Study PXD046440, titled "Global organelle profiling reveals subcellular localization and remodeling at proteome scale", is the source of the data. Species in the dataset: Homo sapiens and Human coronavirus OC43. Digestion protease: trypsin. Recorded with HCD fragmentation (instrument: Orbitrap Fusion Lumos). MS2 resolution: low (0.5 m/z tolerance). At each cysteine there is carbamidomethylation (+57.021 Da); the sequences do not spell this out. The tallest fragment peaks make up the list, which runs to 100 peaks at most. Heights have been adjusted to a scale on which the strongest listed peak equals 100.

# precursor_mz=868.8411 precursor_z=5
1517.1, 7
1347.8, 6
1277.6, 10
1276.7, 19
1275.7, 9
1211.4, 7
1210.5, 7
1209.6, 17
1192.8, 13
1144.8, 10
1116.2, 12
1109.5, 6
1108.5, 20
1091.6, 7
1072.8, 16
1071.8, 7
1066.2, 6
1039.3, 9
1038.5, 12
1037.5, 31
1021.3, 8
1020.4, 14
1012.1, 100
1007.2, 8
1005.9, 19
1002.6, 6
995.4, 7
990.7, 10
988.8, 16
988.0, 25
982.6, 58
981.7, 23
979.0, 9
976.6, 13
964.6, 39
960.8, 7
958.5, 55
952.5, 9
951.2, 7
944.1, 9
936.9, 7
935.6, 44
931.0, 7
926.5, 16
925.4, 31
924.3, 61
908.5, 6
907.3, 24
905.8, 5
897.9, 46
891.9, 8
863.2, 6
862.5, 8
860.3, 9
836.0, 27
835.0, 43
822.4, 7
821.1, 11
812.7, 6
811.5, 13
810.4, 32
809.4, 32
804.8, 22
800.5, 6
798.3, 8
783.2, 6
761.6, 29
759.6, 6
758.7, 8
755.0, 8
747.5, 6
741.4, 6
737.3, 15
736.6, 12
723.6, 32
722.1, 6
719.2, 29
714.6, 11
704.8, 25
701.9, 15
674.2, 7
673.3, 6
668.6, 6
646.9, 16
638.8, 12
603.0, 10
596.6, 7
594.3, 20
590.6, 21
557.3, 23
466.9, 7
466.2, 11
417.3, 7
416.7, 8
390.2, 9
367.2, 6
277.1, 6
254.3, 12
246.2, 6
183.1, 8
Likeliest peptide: RAALPSHVVTM(ox)LDNFPTNLHPM(ox)SQLSAAVTALNSESNFAR (prob. 0.90)
Modifications: oxidation on M11 and oxidation on M22
Chemical formula: C187H299N55O60S2
Calculated monoisotopic mass: 4339.1478 Da
Error: +4.9 ppm
Share of listed intensity explained: 38%
Bonds covered: 21 of 39
Protein's organism: Homo sapiens
Residues the ladder does not order: R1-H7, T10-M11, D13-N14, P16-H20, M22-Q24, A28-V29, S34-E35, N37-F38, A39-R40
Peaks accounted for:
| m/z | ion |
|---|---|
| 924.3 | y8 |
| 897.9 | b24(3+) |
| 935.6 | b25(3+) |
| 835.0 | b15(2+) |
| 964.6 | b26(3+) |
| 810.4 | y7 |
| 1037.5 | y9 |
| 925.4 | y8 M+1 |
| 761.6 | b14(2+) |
| 988.0 | b27(3+) |
| 590.6 | b11(2+) |
| 594.3 | y5 |
| 1108.5 | y10 |
| 1209.6 | y11 |
| 646.9 | b12(2+) |
| 811.5 | y7 M+1 |
| 254.3 | y4(2+) |
| 1038.5 | y9 M+1 |
| 1116.2 | b20(2+) |
| 466.2 | b9(2+) |
| 1275.7 | b12-NH3 |
| 416.7 | b8(2+) |
| 1007.2 | y19(2+) |
| 1210.5 | y11 M+1 |
| 1091.6 | y10-NH3 |
| 367.2 | b7(2+) |
| 1109.5 | y10 M+1 |
| 246.2 | y2 |